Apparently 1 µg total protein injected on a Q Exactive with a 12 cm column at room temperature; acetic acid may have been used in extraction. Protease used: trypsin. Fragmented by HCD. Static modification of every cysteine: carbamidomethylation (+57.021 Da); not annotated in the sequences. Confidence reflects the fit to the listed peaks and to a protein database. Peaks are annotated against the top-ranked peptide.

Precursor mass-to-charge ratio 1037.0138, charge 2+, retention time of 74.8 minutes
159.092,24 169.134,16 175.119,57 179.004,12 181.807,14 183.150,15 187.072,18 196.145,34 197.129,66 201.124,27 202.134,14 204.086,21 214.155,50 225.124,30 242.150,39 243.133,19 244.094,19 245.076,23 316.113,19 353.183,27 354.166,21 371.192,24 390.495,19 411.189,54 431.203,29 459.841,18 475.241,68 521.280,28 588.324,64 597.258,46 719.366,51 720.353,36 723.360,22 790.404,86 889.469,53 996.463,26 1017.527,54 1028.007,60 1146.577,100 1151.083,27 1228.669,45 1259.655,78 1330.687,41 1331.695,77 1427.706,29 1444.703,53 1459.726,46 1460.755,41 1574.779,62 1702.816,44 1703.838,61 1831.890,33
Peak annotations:
175.119,y_1 +R
475.241,y_3 +NW
588.324,y_4 +I
719.366,y_5 +M
790.404,y_6 +A
889.469,y_7 +V
1017.527,y_8 +Q
1146.577,y_9 +E
1259.655,y_10 +L
1330.687,y_11 +A
1459.726,y_12 +E
1574.779,y_13 +D
1702.816,y_15 +GA
1831.890,y_16 +E
242.150,b_2 +QL
371.192,b_3 +E
225.124,b_2-NH3
353.183,b_3-H2O
354.166,b_3-NH3
411.189,b_4-NH3
597.258,b_6-NH3
214.155,a_2
1028.007,p-H2O^2
187.072,int(EG)
243.133,int(LE)
244.094,int(GAD)
245.076,int(DE)
316.113,int(ADE)
159.092,imm W
ID: QLEGADEALEQVAMINWR
Est. probability: 99%
Mods: none
Calculated monoisotopic mass: 2071.9997 Da
Error: +6.4 ppm
Cleavages seen: 14 of 17
Precursor neutral mass: 2072.013 Da